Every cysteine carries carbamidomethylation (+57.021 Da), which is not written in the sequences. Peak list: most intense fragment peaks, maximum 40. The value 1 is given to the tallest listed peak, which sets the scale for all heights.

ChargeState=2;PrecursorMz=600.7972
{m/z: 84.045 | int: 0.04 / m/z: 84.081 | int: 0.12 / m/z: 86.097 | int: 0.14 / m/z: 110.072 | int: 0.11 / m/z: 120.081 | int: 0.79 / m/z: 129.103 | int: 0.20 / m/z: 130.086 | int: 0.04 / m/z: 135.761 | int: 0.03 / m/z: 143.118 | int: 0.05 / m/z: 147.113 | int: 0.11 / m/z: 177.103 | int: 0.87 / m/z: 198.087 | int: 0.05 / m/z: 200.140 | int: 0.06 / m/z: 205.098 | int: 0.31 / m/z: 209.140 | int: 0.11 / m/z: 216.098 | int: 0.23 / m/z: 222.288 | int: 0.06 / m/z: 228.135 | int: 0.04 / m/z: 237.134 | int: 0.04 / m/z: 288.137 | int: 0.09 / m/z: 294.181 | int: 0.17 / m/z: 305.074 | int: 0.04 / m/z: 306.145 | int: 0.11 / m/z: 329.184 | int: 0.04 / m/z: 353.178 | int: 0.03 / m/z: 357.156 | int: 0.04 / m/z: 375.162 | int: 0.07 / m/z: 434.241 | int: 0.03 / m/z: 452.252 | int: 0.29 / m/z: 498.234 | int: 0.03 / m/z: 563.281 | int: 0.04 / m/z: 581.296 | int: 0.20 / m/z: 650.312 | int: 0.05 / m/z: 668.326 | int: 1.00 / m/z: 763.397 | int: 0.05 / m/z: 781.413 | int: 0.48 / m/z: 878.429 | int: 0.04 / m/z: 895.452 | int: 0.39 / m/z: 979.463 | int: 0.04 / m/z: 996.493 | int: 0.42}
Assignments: 147.11 (y1); 294.18 (y2); 452.25 (y4); 581.30 (y5); 668.33 (y6); 781.41 (y7); 895.45 (y8); 996.49 (y9); 205.10 (b2); 306.15 (b3); 129.10 (y1-H2O); 130.09 (y1-NH3); 434.24 (y4-H2O); 563.28 (y5-H2O); 650.31 (y6-H2O); 763.40 (y7-H2O); 878.43 (y8-NH3); 979.46 (y9-NH3); 288.14 (b3-H2O); 177.10 (a2); 198.09 (internal TN-H2O); 200.14 (internal NL-CO); 216.10 (internal TN); 228.14 (internal NL); 329.18 (internal TNL); 84.05 (imm E-H2O); 84.08 (imm K-NH3); 86.10 (imm L/I); 120.08 (imm F)
Sequences that fit:
- GFTNLSEGTFK (confidence 99%)
Theoretical neutral mass: 1199.5823 Da
Explained intensity: 91%
Bonds covered: 8 of 10
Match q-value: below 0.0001

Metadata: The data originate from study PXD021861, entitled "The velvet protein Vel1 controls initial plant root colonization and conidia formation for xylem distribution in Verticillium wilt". Species of origin: Verticillium dahliae JR2. The study characterises the four velvet proteins of the plant-pathogenic fungus Verticillium dahliae (Vel1, Vel2, Vel3, Vos1) in development, secondary metabolism and tomato infection. For the proteomics part, GFP-tagged velvet proteins were affinity-purified from vegetative mycelium with GFP-Trap beads and compared with free GFP and wild-type controls to find interaction partners. Experimental condition: strain: JR2; material: mycelium; medium: potato dextrose medium; time: 72 h growth; extract: GFP-Trap affinity pull-down. Digestion enzyme: trypsin. Recorded on Q Exactive HF. Fragment peaks have been charge-reduced to 1+ wherever their charge could be determined.